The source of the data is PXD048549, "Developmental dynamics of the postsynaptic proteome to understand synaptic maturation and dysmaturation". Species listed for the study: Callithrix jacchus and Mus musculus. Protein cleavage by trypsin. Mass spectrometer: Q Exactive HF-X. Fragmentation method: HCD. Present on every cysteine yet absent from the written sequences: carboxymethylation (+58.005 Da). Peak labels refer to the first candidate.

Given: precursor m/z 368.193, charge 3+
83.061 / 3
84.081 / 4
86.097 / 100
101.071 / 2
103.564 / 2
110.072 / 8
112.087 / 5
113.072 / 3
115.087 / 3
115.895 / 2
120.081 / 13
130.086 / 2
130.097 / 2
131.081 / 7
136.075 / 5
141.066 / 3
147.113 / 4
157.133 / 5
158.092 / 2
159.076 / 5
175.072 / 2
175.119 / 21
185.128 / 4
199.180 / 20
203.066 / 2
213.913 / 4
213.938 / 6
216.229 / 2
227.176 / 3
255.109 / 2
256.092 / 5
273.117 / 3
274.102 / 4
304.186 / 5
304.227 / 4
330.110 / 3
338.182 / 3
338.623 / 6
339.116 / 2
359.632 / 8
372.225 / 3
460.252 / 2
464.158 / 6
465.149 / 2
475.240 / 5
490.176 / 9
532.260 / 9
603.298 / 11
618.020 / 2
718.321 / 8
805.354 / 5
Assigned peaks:
y1 175.119
y2 338.182
y3 475.240
y4 532.260
y5 603.298
y6 718.321
y7 805.354
b2 227.176
y1-17 158.092
a2 199.180
internal AS-28 131.081
internal AS-18 141.066
internal LA-28 157.133
internal AS 159.076
internal SD-28 175.072
internal LA 185.128
internal SD 203.066
internal ASD-18 256.092
internal ASD 274.102
immonium L/I 86.097
immonium H 110.072
immonium R-17 112.087
immonium Y 136.075
Suggested sequence: LLASDAGHYR
Certainty: 0.99
Modified residues: none
Chemical formula: C48H75N15O15
Intensity explained: 70%
Bond coverage: 8 of 9
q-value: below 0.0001
Species: Callithrix jacchus
Measured neutral mass: 1101.557 Da